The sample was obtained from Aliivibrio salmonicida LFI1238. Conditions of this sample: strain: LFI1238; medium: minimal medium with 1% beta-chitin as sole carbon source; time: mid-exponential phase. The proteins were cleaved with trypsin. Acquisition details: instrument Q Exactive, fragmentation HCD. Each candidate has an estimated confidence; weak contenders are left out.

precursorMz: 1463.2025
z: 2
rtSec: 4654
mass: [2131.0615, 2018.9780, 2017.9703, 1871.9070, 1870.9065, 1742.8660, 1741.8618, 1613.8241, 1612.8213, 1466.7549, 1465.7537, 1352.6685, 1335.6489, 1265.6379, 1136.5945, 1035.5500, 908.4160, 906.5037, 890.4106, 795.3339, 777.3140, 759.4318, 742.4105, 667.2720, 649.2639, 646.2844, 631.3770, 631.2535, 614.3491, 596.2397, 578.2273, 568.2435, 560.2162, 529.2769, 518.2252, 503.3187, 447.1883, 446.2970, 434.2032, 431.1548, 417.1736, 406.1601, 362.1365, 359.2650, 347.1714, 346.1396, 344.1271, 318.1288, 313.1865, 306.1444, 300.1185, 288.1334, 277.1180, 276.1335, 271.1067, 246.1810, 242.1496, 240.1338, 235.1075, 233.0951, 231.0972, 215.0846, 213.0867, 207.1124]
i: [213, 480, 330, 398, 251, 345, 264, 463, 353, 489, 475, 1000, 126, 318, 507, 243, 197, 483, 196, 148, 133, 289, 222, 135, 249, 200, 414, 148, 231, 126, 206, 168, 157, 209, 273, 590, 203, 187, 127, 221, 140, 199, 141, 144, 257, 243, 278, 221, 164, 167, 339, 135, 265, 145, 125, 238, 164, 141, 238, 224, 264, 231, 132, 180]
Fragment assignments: 246.1810 = y2; 359.2650 = y3; 446.2970 = y4; 503.3187 = y5; 631.3770 = y6; 759.4318 = y7; 906.5037 = y8; 1035.5500 = y9; 1136.5945 = y10; 1265.6379 = y11; 1352.6685 = y12; 1465.7537 = y13; 1612.8213 = y14; 1741.8618 = y15; 1870.9065 = y16; 2017.9703 = y17; 2131.0615 = y18; 233.0951 = b2; 362.1365 = b3; 596.2397 = b5; 667.2720 = b6; 795.3339 = b7; 908.4160 = b8; 614.3491 = y6-NH3; 742.4105 = y7-NH3; 1335.6489 = y12-NH3; 215.0846 = b2-H2O; 344.1271 = b3-H2O; 431.1548 = b4-H2O; 578.2273 = b5-H2O; 649.2639 = b6-H2O; 890.4106 = b8-H2O; 568.2435 = a5; 207.1124 = int SF-CO; 213.0867 = int TE-H2O; 231.0972 = int TE; 235.1075 = int SF; 242.1496 = int QL; 276.1335 = int FQ; 277.1180 = int FE; 288.1334 = int SFA-H2O; 300.1185 = int TES-H2O; 306.1444 = int SFA; 313.1865 = int AQL; 318.1288 = int TES; 347.1714 = int FAQ; 406.1601 = int FEE; 434.2032 = int SFAQ; 1466.7549 = y13 13C; 1613.8241 = y14 13C; 1742.8660 = y15 13C; 1871.9070 = y16 13C; 2018.9780 = y17 13C
ID: MTESFAQLFEEFLSETEFQQGSIVK
Confidence: firm
Chemical formula: C132H197N29O44S; Theoretical neutral mass: 2924.3790 Da; Intensity explained: 88%; Cleavages seen: 21 of 24; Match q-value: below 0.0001; Protein: 30S ribosomal protein S1 (rpsA, B6EIY0); Protein positions: 1-25; Measured neutral mass: 2924.390 Da; Order not shown by the fragments: M1-T2, S4-F5, V24-K25